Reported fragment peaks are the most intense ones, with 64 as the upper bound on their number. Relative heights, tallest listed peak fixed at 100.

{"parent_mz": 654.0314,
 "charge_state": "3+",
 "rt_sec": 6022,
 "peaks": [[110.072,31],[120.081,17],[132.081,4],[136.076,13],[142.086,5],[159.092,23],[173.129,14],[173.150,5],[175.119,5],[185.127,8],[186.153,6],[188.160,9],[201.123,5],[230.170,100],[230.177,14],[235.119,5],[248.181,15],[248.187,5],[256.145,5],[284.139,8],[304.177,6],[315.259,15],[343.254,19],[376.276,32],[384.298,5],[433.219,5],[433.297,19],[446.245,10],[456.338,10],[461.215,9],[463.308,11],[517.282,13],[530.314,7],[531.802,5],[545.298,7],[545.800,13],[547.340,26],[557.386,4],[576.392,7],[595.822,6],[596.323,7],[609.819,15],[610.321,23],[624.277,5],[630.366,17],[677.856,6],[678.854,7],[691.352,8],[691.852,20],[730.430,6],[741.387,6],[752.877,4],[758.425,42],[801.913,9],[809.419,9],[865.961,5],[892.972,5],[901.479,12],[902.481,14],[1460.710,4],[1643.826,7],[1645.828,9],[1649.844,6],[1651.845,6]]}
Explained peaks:
376.276: y1
463.308: y2
576.392: y3
901.479: y6
752.877: y11++
809.419: y12++
343.254: b1
456.338: b2
557.386: b3
315.259: a1
159.092: imm W
230.170: tag ion
Best match: [TMT6plex]-ILTTNTWSSELSK[TMT6plex] plus a sodium ion in place of a proton (+21.982 Da), site not determined
Confidence in the match: 90%
From protein: UDP-glucose 6-dehydrogenase (UGDH, O60701)
Protein positions: 208-220
Protein's organism: Homo sapiens
Observed mass: 1959.072 Da

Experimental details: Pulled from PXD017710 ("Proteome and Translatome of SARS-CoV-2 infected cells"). Sample: Homo sapiens. Sample conditions: run type: fraction series; material: cells; fraction: 6. enzyme=trypsin. These are HCD spectra acquired on Q Exactive HF.